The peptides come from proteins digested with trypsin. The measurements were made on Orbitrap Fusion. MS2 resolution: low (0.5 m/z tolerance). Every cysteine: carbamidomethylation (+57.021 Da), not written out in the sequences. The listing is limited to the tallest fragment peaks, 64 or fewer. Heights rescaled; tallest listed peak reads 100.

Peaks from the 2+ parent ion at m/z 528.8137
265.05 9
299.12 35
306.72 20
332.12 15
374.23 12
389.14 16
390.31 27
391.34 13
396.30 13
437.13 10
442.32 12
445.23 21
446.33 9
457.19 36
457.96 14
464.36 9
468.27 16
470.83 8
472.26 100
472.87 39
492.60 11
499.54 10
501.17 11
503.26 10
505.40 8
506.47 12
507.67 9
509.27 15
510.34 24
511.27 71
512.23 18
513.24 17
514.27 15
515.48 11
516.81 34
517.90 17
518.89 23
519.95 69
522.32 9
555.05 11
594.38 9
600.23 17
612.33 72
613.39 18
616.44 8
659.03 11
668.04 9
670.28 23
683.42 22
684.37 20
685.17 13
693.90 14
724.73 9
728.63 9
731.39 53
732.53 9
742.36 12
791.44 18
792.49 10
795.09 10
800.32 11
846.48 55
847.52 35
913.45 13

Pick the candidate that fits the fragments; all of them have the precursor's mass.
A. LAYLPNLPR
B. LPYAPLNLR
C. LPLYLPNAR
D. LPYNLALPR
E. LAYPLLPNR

B, namely LPYAPLNLR. The counts of b and y ions that match are 4 for A, 8 for B, 4 for C, 4 for D and 6 for E.

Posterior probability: 98%
Ion assignments: 374.23 b3, 445.23 b4, 446.33 b4 iso1, 472.26 y8 2+, 519.95 precursor-H2O 2+, 612.33 y5, 613.39 y5 iso1, 683.42 y6, 846.48 y7, 847.52 y7 iso1